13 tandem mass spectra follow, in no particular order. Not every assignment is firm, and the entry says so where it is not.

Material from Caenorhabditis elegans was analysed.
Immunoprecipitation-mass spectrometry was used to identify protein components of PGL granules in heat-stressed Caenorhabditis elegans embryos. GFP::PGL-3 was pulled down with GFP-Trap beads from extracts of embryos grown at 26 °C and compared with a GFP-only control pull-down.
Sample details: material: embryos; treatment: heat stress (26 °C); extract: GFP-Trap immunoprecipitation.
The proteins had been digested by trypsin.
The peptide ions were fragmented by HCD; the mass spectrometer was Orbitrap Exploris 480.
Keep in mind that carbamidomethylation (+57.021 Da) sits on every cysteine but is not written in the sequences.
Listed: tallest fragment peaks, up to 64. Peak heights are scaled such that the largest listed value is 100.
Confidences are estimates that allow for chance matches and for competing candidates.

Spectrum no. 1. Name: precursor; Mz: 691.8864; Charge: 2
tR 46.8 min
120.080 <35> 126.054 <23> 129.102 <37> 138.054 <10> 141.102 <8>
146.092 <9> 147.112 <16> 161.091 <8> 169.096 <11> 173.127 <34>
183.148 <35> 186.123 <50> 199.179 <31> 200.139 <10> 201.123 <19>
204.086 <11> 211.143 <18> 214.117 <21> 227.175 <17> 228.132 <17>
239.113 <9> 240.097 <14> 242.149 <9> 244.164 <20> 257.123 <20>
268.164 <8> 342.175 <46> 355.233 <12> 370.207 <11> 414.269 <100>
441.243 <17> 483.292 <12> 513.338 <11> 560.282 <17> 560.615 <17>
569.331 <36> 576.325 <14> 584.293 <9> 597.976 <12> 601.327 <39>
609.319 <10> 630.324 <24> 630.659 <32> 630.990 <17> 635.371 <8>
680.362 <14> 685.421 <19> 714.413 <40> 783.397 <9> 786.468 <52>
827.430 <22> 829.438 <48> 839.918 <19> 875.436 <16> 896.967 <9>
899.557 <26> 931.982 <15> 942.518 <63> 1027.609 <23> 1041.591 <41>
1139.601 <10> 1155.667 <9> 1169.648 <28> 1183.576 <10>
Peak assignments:
| m/z | ion |
|---|---|
| 601.33 | y5 |
| 714.41 | y6 +L |
| 829.44 | y7 +D |
| 942.52 | y8 +I |
| 1041.59 | y9 +V |
| 1169.65 | y10 +Q |
| 214.12 | b2 +NV |
| 342.18 | b3 +Q |
| 441.24 | b4 +V |
| 576.33 | y10-18^2 |
| 186.12 | a2 |
Rank 1: NVQVIDLPSIER [secure]
Mods: none | Molecular formula: C60H103N17O20 | Intensity explained: 29% | Backbone bonds with an ion: 6 of 11 | Organism: Caenorhabditis elegans

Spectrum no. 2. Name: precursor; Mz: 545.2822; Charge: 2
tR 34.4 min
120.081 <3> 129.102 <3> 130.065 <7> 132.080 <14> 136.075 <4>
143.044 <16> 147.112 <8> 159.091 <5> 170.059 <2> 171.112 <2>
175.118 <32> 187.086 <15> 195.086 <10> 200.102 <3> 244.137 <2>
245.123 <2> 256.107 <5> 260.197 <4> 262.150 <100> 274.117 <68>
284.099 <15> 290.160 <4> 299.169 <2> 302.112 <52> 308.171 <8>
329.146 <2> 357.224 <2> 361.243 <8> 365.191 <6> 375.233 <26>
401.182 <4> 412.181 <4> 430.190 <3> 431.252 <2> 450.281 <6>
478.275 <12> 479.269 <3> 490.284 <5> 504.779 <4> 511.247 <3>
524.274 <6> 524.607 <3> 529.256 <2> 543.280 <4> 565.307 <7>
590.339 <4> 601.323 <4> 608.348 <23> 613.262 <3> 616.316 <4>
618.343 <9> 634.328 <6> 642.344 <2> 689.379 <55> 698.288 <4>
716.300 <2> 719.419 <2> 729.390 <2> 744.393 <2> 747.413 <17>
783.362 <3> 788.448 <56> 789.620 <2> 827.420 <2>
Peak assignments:
| m/z | ion |
|---|---|
| 147.11 | y1 +K |
| 260.20 | y2 +L |
| 361.24 | y3 +T |
| 490.28 | y4 +E |
| 618.34 | y5 +Q |
| 689.38 | y6 +A |
| 788.45 | y7 +V |
| 302.11 | b2 +DW |
| 401.18 | b3 +V |
| 129.10 | y1-18 |
| 284.10 | b2-18 |
| 274.12 | a2 |
| 171.11 | VA internal |
| 200.10 | AQ internal |
| 299.17 | VAQ internal |
| 329.15 | AQE internal |
| 430.19 | AQET internal |
| 159.09 | immonium W |
Rank 1: DWVAQETLK [secure]
Mods: none | Molecular formula: C49H76N12O16 | Intensity explained: 43% | Backbone bonds with an ion: 7 of 8 | Organism: Caenorhabditis elegans

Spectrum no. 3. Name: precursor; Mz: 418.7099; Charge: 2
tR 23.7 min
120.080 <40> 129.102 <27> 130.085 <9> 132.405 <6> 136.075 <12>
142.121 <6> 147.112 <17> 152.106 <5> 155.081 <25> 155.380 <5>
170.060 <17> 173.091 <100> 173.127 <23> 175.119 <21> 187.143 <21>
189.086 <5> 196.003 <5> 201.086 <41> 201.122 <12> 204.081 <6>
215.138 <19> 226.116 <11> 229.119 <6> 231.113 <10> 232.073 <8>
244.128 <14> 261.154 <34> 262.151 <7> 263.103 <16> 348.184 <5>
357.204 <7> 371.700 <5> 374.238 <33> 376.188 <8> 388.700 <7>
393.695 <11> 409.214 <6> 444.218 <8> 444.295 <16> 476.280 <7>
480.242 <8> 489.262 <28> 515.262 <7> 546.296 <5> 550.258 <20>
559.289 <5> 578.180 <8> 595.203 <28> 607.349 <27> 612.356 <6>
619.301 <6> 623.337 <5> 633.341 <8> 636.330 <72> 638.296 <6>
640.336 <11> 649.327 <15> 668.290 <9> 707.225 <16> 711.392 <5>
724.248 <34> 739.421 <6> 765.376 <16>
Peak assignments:
| m/z | ion |
|---|---|
| 147.11 | y1 +K |
| 261.15 | y2 +N |
| 374.24 | y3 +L |
| 489.26 | y4 +D |
| 636.33 | y5 +F |
| 765.38 | y6 +E |
| 201.09 | b2 +AE |
| 129.10 | y1-18 |
| 130.09 | y1-17 |
| 244.13 | y2-17 |
| 619.30 | y5-17 |
| 173.09 | a2 |
| 201.12 | DL-28 internal |
| 229.12 | DL internal |
| 263.10 | FD internal |
| 120.08 | immonium F |
Rank 1: AEFDLNK [secure]
Mods: none | Molecular formula: C37H57N9O13 | Intensity explained: 47% | Backbone bonds with an ion: 6 of 6 | Organism: Caenorhabditis elegans

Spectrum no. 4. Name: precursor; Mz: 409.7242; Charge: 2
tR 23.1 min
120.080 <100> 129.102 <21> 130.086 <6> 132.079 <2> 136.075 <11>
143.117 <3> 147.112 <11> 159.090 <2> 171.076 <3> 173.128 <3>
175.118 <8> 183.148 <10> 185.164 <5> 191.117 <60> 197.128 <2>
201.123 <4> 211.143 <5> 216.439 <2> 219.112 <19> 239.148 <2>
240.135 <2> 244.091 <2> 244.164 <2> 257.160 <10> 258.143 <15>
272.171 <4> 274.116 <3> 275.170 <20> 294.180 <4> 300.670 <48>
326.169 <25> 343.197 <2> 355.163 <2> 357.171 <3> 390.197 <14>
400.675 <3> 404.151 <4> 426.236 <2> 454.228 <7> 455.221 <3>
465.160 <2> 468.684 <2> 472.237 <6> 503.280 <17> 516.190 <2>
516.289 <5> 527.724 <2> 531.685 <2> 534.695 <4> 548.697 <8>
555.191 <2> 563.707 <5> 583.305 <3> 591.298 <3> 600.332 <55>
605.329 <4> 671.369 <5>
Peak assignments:
| m/z | ion |
|---|---|
| 147.11 | y1 +K |
| 275.17 | y2 +Q |
| 390.20 | y3 +D |
| 503.28 | y4 +L |
| 600.33 | y5 +P |
| 300.67 | y5^2 |
| 671.37 | y6 +A |
| 219.11 | b2 +FA |
| 129.10 | y1-18 |
| 130.09 | y1-17 |
| 257.16 | y2-18 |
| 258.14 | y2-17 |
| 583.31 | y5-17 |
| 191.12 | a2 |
| 183.15 | PL-28 internal |
| 211.14 | PL internal |
| 244.09 | DQ internal |
| 326.17 | PLD internal |
| 454.23 | PLDQ internal |
| 120.08 | immonium F |
Rank 1: FAPLDQK [secure]
Mods: none | Molecular formula: C38H59N9O11 | Intensity explained: 78% | Backbone bonds with an ion: 6 of 6 | Organism: Caenorhabditis elegans

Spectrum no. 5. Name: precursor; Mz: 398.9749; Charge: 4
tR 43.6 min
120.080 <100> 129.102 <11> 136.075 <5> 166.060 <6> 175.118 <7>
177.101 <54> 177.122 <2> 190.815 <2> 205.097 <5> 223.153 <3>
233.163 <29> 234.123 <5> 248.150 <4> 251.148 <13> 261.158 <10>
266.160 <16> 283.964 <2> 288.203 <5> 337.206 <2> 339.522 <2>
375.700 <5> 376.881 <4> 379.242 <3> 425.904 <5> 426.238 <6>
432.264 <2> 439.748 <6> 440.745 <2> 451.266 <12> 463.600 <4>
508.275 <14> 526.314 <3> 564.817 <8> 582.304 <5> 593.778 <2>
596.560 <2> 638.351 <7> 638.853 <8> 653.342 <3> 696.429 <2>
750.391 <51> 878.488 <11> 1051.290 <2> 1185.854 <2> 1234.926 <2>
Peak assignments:
| m/z | ion |
|---|---|
| 175.12 | y1 +R |
| 288.20 | y2 +I |
| 451.27 | y3 +Y |
| 582.30 | y4 +M |
| 653.34 | y5 +A |
| 750.39 | y6 +P |
| 375.70 | y6^2 |
| 878.49 | y7 +K |
| 439.75 | y7^2 |
| 508.28 | y8^2 +H |
| 564.82 | y9^2 +I |
| 376.88 | y9^3 |
| 638.35 | y10^2 +F |
| 425.90 | y10^3 |
| 463.60 | y11^3 +L |
| 205.10 | b2 +GF |
| 177.10 | a2 |
| 223.15 | IH-28 internal |
| 233.16 | FL-28 internal |
| 251.15 | IH internal |
| 261.16 | FL internal |
| 266.16 | HK internal |
| 379.24 | IHK internal |
| 526.31 | FIHK internal |
| 120.08 | immonium F |
| 136.08 | immonium Y |
| 426.24 | y10^3 iso1 |
| 638.85 | y10^2 iso1 |
Rank 1: GFLFIHKPAMYIR [secure]
Mods: none | Molecular formula: C78H117N19O15S | Intensity explained: 88% | Backbone bonds with an ion: 11 of 12 | Organism: Caenorhabditis elegans

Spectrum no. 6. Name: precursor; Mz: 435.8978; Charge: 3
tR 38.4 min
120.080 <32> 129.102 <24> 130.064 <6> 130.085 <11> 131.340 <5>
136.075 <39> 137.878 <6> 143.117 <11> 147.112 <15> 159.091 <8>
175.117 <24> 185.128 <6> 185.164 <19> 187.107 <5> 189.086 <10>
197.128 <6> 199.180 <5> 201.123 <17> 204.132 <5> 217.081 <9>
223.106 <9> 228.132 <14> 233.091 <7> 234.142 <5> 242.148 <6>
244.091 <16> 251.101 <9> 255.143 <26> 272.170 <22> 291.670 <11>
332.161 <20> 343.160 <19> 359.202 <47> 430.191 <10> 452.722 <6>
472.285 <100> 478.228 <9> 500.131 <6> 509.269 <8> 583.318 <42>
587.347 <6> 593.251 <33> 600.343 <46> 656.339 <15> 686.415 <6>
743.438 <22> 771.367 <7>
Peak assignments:
| m/z | ion |
|---|---|
| 175.12 | y1 +R |
| 272.17 | y2 +P |
| 359.20 | y3 +S |
| 472.29 | y4 +L |
| 600.34 | y5 +Q |
| 251.10 | b2 +YS |
| 478.23 | b4 +VQ |
| 593.25 | b5 +D |
| 255.14 | y2-17 |
| 228.13 | y4-17^2 |
| 583.32 | y5-17 |
| 291.67 | y5-18^2 |
| 233.09 | b2-18 |
| 332.16 | b3-18 |
| 223.11 | a2 |
| 187.11 | SV internal |
| 201.12 | LS internal |
| 242.15 | LQ internal |
| 244.09 | QD internal |
| 343.16 | VQD internal |
| 430.19 | SVQD internal |
| 136.08 | immonium Y |
Rank 1: YSVQDLQLSPR [secure]
Mods: none | Molecular formula: C57H92N16O19 | Intensity explained: 67% | Backbone bonds with an ion: 8 of 10 | Organism: Caenorhabditis elegans

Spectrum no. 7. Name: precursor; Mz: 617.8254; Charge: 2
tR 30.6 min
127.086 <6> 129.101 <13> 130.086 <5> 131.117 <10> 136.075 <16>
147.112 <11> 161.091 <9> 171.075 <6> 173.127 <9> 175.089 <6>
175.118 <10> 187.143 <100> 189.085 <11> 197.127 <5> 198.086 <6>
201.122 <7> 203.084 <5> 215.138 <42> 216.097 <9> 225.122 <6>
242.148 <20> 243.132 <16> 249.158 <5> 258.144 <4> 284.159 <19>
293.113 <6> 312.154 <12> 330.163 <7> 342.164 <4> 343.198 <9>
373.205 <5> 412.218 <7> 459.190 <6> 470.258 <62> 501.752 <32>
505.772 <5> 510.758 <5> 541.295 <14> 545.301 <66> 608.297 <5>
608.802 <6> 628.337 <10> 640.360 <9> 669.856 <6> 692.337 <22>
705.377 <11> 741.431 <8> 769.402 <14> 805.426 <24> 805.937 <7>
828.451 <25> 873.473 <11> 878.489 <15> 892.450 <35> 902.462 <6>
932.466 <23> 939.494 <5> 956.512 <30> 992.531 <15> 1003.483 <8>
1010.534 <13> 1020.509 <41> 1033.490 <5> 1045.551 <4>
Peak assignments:
| m/z | ion |
|---|---|
| 175.12 | y1 +R |
| 545.30 | y5 |
| 692.34 | y6 +M[+15.9949] |
| 805.43 | y7 +L |
| 892.45 | y8 +S |
| 1020.51 | y9 +Q |
| 510.76 | y9^2 |
| 215.14 | b2 +TI |
| 343.20 | b3 +Q |
| 628.34 | y6-64 |
| 828.45 | y8-64 |
| 956.51 | y9-64 |
| 1003.48 | y9-17 |
| 501.75 | y9-18^2 |
| 197.13 | b2-18 |
| 412.22 | b4-18 |
| 187.14 | a2 |
| 173.13 | SL-28 internal |
| 198.09 | QS-18 internal |
| 201.12 | SL internal |
| 216.10 | QS internal |
| 242.15 | IQ internal |
Rank 1: TIQSLM[+15.9949]PSSVR [secure]
Mods: oxidation on M6 | Molecular formula: C51H91N15O18S | Intensity explained: 55% | Backbone bonds with an ion: 6 of 10 | Organism: Caenorhabditis elegans

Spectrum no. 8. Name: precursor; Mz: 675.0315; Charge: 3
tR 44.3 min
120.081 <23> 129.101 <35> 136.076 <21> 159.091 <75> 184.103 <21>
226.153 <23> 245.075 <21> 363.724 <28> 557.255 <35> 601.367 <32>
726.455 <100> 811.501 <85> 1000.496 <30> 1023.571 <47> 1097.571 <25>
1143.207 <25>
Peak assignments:
| m/z | ion |
|---|---|
| 601.37 | y5 |
| 811.50 | y7 +PI |
| 1023.57 | y9 +PD |
| 1000.50 | b10 |
| 1097.57 | b11 +P |
Rank 1: LRPETSAGSTPDPILELAR [uncertain]

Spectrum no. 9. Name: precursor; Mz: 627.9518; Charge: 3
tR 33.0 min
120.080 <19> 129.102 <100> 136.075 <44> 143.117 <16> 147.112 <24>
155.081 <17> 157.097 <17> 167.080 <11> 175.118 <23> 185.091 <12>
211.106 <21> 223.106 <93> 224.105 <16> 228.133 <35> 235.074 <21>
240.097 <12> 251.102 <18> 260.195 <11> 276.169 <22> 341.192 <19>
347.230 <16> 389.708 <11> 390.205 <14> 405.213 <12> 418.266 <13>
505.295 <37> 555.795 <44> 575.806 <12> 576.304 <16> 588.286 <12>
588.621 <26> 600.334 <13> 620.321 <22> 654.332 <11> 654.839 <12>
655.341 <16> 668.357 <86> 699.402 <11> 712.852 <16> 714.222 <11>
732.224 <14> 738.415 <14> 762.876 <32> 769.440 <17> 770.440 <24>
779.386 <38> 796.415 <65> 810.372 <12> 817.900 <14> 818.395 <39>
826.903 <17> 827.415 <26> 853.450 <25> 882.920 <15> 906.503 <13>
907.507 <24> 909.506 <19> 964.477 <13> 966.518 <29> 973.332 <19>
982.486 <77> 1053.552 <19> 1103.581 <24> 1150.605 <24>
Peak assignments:
| m/z | ion |
|---|---|
| 147.11 | y1 +K |
| 260.20 | y2 +L |
| 347.23 | y3 +S |
| 418.27 | y4 +A |
| 505.30 | y5 +S |
| 668.36 | y6 +Y |
| 796.42 | y7 +Q |
| 909.51 | y8 +L |
| 966.52 | y9 +G |
| 1053.55 | y10 +S |
| 1150.61 | y11 +P |
| 575.81 | y11^2 |
| 251.10 | b2 +SY |
| 732.22 | b6 |
| 973.33 | b9 +PSG |
| 129.10 | y1-18 |
| 779.39 | y7-17 |
| 389.71 | y7-18^2 |
| 714.22 | b6-18 |
| 223.11 | a2 |
| 405.21 | LQY internal |
| 136.08 | immonium Y |
| 576.30 | y11^2 iso1 |
Rank 1: SYSM[+15.9949]SCPSGLQYSASLK [secure]
Mods: oxidation on M4 | Molecular formula: C79H124N20O29S2 | Intensity explained: 46% | Backbone bonds with an ion: 12 of 16 | Organism: Caenorhabditis elegans

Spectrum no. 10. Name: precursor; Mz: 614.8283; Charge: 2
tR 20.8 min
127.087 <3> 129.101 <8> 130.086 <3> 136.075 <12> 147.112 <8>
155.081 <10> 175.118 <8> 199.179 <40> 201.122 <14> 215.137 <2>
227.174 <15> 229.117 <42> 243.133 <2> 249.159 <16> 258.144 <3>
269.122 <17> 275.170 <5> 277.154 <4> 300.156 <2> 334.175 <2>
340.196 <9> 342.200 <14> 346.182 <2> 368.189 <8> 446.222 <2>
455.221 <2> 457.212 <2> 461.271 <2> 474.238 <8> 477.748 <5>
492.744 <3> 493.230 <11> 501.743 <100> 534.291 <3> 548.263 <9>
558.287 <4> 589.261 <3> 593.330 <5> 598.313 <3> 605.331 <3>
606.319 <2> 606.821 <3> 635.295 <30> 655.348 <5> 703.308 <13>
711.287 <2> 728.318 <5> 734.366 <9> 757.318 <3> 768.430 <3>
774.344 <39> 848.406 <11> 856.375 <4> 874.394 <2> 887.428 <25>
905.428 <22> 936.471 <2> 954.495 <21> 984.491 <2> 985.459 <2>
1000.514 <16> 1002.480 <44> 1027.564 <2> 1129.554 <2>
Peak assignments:
| m/z | ion |
|---|---|
| 147.11 | y1 +K |
| 275.17 | y2 +Q |
| 548.26 | y5 +GSE |
| 635.30 | y6 +S |
| 734.37 | y7 +V |
| 848.41 | y8 +N |
| 905.43 | y9 +G |
| 1002.48 | y10 +P |
| 501.74 | y10^2 |
| 558.29 | y11^2 +L |
| 227.17 | b2 +LL |
| 129.10 | y1-18 |
| 130.09 | y1-17 |
| 258.14 | y2-17 |
| 985.46 | y10-17 |
| 493.23 | y10-17^2 |
| 936.47 | b10-18 |
| 199.18 | a2 |
| 606.32 | p-17^2 |
| 127.09 | PG-28 internal |
| 155.08 | PG internal |
| 269.12 | PGN internal |
| 368.19 | PGNV internal |
| 455.22 | PGNVS internal |
| 606.82 | p-17^2 iso1 |
Rank 1: LLPGNVSGSEQK [secure]
Mods: none | Molecular formula: C52H89N15O19 | Intensity explained: 54% | Backbone bonds with an ion: 9 of 11 | Organism: Caenorhabditis elegans

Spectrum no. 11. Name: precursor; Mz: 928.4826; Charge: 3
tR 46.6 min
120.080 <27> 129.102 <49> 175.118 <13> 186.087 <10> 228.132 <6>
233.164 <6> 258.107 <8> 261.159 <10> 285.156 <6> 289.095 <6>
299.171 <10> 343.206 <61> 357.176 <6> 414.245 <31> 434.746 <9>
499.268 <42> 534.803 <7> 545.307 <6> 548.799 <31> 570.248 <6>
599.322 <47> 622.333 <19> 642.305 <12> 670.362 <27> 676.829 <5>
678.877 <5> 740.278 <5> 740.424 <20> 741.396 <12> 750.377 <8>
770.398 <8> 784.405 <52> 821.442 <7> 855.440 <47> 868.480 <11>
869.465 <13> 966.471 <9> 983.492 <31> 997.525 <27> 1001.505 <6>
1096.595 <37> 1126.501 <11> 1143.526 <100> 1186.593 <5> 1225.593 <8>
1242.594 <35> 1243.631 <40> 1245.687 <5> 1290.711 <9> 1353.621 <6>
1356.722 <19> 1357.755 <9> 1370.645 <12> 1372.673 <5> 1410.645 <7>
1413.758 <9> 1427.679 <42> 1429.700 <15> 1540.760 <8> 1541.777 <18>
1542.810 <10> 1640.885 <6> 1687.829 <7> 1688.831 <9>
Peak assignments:
| m/z | ion |
|---|---|
| 175.12 | y1 +R |
| 343.21 | y3 +PA |
| 414.25 | y4 +A |
| 599.32 | y6 +GQ |
| 670.36 | y7 +A |
| 784.41 | y8 +N |
| 855.44 | y9 +A |
| 983.49 | y10 +Q |
| 1143.53 | y11 +C |
| 1242.59 | y12 +V |
| 1370.65 | y13 +Q |
| 1427.68 | y14 +G |
| 1540.76 | y15 +L |
| 1687.83 | y16 +F |
| 228.13 | b3 +GAV |
| 740.42 | b8 |
| 868.48 | b9 +Q |
| 434.75 | b9^2 |
| 997.53 | b10 +E |
| 499.27 | b10^2 |
| 1096.60 | b11 +V |
| 548.80 | b11^2 |
| 622.33 | b12^2 +F |
| 678.88 | b13^2 +L |
| 1413.76 | b14 +G |
| 1640.89 | b16 +QV |
| 966.47 | y10-17 |
| 1126.50 | y11-17 |
| 1353.62 | y13-17 |
| 1410.65 | y14-17 |
| 186.09 | GQ internal |
| 233.16 | FL-28 internal |
| 258.11 | QE internal |
| 261.16 | FL internal |
| 285.16 | GQV internal |
| 289.10 | CQ internal |
| 299.17 | LGQ internal |
| 357.18 | QEV internal |
| 642.31 | PSSIQE internal |
| 120.08 | immonium F |
| 1688.83 | y16 iso1 |
Rank 1: GAVKPSSIQEVFLGQVCQANAGQAPAR [secure]
Mods: only the fixed ones | Molecular formula: C119H195N37O38S | Intensity explained: 76% | Backbone bonds with an ion: 18 of 26 | Organism: Caenorhabditis elegans

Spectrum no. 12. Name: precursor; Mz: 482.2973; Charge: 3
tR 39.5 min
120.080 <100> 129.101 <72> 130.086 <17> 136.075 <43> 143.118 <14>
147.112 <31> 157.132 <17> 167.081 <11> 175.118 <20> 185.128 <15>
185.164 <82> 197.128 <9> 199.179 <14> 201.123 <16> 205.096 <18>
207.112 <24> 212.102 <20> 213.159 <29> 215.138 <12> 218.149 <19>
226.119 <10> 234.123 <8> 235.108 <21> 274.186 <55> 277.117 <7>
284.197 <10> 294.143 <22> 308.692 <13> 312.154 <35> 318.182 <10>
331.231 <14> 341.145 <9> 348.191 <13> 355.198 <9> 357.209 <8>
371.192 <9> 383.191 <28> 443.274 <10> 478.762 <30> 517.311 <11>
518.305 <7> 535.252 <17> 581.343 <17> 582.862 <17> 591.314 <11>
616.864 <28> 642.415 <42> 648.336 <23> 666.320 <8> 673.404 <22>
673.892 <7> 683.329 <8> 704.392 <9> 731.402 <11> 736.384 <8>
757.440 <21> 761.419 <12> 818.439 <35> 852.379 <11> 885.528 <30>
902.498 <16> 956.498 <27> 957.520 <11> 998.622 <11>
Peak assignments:
| m/z | ion |
|---|---|
| 147.11 | y1 +K |
| 218.15 | y2 +A |
| 331.23 | y3 +I |
| 642.42 | y6 +PTI |
| 757.44 | y7 +D |
| 885.53 | y8 +K |
| 443.27 | y8^2 |
| 998.62 | y9 +I |
| 581.34 | y10^2 +Y |
| 616.86 | y11^2 +A |
| 673.40 | y12^2 +L |
| 213.16 | b2 +VL |
| 284.20 | b3 +A |
| 129.10 | y1-18 |
| 130.09 | y1-17 |
| 201.12 | y2-17 |
| 185.16 | a2 |
| 348.19 | LAY internal |
| 357.21 | IKD internal |
| 136.08 | immonium Y |
Rank 1: VLAYIKDPTIIAK [secure]
Mods: none | Molecular formula: C69H117N15O18 | Intensity explained: 41% | Backbone bonds with an ion: 10 of 12 | Organism: Caenorhabditis elegans

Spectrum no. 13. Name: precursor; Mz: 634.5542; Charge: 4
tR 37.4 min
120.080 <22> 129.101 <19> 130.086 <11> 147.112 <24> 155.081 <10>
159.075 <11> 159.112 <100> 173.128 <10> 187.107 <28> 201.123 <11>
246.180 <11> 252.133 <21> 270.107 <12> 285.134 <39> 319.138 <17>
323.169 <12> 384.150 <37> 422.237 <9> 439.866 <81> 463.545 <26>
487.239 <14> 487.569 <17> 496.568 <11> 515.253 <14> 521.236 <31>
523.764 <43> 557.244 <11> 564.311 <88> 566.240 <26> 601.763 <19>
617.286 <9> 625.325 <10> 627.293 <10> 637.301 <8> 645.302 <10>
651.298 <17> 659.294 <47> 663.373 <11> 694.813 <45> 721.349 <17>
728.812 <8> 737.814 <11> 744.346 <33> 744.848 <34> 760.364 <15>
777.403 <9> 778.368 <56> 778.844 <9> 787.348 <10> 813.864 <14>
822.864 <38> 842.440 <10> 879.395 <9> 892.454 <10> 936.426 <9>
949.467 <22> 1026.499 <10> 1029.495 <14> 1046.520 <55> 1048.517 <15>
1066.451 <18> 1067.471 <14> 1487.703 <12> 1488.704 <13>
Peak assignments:
| m/z | ion |
|---|---|
| 147.11 | y1 +K |
| 246.18 | y2 +V |
| 521.24 | y4 +DC |
| 721.35 | y6 +SL |
| 778.37 | y7 +G |
| 285.13 | b2 +FH |
| 645.30 | b6 |
| 737.81 | b13^2 |
| 787.35 | b14^2 +V |
| 822.86 | b15^2 +A |
| 129.10 | y1-18 |
| 130.09 | y1-17 |
| 760.36 | y7-18 |
| 728.81 | b13-18^2 |
| 813.86 | b15-18^2 |
| 120.08 | immonium F |
Rank 1: FHTATSEDSM[+15.9949]LHTVAIGSLDCVK [probable]
Mods: oxidation on M10 | Molecular formula: C107H171N29O38S2 | Intensity explained: 24% | Backbone bonds with an ion: 10 of 22 | Organism: Caenorhabditis elegans